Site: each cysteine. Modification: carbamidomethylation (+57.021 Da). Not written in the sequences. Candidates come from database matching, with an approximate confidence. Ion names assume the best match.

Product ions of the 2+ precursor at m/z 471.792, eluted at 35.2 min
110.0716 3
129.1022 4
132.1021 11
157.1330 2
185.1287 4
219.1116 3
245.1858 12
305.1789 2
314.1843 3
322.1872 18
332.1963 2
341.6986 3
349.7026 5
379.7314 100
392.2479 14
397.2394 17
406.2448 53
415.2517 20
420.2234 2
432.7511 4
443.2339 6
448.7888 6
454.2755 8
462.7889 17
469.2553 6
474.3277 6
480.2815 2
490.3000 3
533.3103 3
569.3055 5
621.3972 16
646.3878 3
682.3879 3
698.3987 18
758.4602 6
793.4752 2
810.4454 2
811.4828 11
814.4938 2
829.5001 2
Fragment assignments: 110.0716: H immonium, 132.1021: y1, 157.1330: a2, 185.1287: b2, 245.1858: y2, 322.1872: b3, 349.7026: b6++, 379.7314: y6++, 397.2394: b7-H2O++, 406.2448: b7++, 415.2517: y7++, 462.7889: p-H2O++, 469.2553: b4, 474.3277: y4, 490.3000: int(FTKI), 621.3972: y5, 698.3987: b6, 758.4602: y6, 793.4752: b7-H2O, 811.4828: b7, 829.5001: y7
Proposed sequence: LAHFTKIL
Posterior probability: 0.99
Chemical formula: C46H75N11O10
Theoretical neutral mass: 941.5698 Da
Explained intensity: 81%
Cleavages seen: 6 of 7
Order not fixed by the main ion series: T5-K6

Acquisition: Recorded for this sample: run type: standard. Spectra were acquired by HCD fragmentation. Material: synthetic peptides.